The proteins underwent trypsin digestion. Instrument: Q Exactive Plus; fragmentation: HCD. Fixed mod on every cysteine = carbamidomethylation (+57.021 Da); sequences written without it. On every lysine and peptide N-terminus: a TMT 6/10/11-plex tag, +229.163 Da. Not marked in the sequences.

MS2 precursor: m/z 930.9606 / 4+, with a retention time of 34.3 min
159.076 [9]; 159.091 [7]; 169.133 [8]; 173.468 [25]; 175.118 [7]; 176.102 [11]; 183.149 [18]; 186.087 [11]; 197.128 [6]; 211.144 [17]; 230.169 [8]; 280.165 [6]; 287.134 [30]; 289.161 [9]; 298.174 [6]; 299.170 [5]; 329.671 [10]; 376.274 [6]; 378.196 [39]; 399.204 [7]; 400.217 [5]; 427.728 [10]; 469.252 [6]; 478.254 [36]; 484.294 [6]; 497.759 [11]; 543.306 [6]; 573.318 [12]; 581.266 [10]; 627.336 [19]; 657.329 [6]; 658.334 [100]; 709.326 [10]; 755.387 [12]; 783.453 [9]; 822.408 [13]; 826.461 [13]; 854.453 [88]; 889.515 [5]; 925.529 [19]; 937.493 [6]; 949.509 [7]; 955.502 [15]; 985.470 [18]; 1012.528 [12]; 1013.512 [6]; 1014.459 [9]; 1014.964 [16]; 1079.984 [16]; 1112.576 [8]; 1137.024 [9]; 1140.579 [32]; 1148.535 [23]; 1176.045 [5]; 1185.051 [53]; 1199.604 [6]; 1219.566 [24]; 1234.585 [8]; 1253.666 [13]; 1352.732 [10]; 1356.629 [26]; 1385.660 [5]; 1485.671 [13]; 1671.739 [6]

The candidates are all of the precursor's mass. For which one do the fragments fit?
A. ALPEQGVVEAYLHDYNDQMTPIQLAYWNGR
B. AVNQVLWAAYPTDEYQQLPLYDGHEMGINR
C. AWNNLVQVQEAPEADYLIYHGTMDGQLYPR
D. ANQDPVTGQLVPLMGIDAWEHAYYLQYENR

D

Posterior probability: 0.99
Fragment matches:
175.118  y1
289.161  y2
581.266  y4
709.326  y5
822.408  y6
985.470  y7
1148.535  y8
1219.566  y9
1356.629  y10
1485.671  y11
1671.739  y12
1014.459  y16(2+)
1079.984  y17(2+)
1185.051  y19(2+)
1234.585  y20(2+)
543.306  b3
658.334  b4
755.387  b5
854.453  b6
955.502  b7
1012.528  b8
1140.579  b9
1253.666  b10
1352.732  b11
1176.045  y19-H2O(2+)
937.493  b7-H2O
826.461  a6
159.076  int TG
169.133  int PV-CO
183.149  int PL-CO
186.087  int GQ
197.128  int PV
211.144  int PL
280.165  int PVT-H2O
287.134  int TGQ
298.174  int PVT
299.170  int GQL
399.204  int PLMG
400.217  int TGQL
159.091  imm(W)
230.169  whole tag
1014.964  y16(2+) 13C